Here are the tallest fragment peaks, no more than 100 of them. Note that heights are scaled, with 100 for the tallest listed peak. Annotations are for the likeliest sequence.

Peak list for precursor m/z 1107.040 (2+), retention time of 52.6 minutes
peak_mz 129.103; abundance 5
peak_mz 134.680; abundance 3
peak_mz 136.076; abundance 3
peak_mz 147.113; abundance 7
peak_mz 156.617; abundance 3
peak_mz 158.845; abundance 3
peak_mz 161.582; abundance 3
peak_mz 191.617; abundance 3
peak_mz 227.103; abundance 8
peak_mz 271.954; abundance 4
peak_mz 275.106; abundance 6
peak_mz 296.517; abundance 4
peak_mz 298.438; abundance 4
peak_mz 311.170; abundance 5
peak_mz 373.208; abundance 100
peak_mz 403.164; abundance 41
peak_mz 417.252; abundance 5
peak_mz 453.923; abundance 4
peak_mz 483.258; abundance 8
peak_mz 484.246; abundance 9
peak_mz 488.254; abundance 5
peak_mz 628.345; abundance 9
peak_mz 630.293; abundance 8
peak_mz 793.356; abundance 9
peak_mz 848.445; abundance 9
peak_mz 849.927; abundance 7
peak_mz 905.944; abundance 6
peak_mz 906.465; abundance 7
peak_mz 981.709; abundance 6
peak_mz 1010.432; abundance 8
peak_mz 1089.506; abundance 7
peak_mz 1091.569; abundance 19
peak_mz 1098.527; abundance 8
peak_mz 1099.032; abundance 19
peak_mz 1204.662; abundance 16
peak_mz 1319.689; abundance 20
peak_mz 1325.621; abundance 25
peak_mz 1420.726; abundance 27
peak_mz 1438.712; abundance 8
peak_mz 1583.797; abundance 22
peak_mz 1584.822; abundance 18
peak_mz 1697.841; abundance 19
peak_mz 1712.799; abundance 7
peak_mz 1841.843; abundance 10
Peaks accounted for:
y1 147.11
y3 373.21
y7 848.45
y9 1091.57
y10 1204.66
y11 1319.69
y12 1420.73
y13 1583.80
y14 1697.84
b3 403.16
b5 630.29
b6 793.36
b14 1712.80
y1-H2O 129.10
y4-H2O 483.26
y4-NH3 484.25
precursor-NH3^2 1098.53
internal-PE 227.10
immonium Y 136.08
precursor-NH3^2 13C 1099.03
Candidates, best first:
#1 LC[Carbamidomethyl]Q[Deamidated]LNYTDIKDYLAQPEK 98%
Elemental formula: C98H153N23O33S | Explained intensity: 69% | Bond coverage: 11 of 17 | Taxon: Homo sapiens

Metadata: Origin (species): Homo sapiens. Proteins were proteolysed with trypsin. Fragmentation mode: HCD.